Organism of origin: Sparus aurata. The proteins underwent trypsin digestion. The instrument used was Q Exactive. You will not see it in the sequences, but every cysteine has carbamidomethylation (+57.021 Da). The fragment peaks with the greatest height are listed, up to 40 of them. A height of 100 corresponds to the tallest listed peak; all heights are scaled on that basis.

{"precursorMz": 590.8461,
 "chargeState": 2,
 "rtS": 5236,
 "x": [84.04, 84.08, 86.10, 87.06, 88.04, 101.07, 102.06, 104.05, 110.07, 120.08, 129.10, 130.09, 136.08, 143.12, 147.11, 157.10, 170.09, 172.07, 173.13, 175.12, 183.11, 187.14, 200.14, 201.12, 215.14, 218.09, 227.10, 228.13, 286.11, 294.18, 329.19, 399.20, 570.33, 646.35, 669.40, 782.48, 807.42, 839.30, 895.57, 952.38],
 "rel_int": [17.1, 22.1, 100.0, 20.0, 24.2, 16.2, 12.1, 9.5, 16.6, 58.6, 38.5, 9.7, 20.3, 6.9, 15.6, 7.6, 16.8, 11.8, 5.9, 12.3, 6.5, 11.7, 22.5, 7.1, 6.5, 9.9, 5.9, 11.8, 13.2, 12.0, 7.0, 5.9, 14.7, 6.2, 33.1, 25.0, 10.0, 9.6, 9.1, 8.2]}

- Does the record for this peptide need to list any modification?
  No, none.

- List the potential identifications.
  NGNLLVQLGPR
Conf.: 0.99

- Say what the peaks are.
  [(175.12, "y1"), (329.19, "y3"), (570.33, "y5"), (669.40, "y6"), (782.48, "y7"), (895.57, "y8"), (172.07, "b2"), (286.11, "b3"), (399.20, "b4"), (87.06, "a1"), (84.04, "Q-17 immonium"), (86.10, "L/I immonium"), (101.07, "Q immonium")]

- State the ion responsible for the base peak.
  For m/z 86.10, the assignment is L/I immonium: the immonium ion of leucine or isoleucine.

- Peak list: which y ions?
  y1, y3, y5, y6, y7 and y8.

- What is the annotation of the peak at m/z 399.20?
  mz=399.20; ion=b4; description=the first 4 residues (NGNL), charge 1+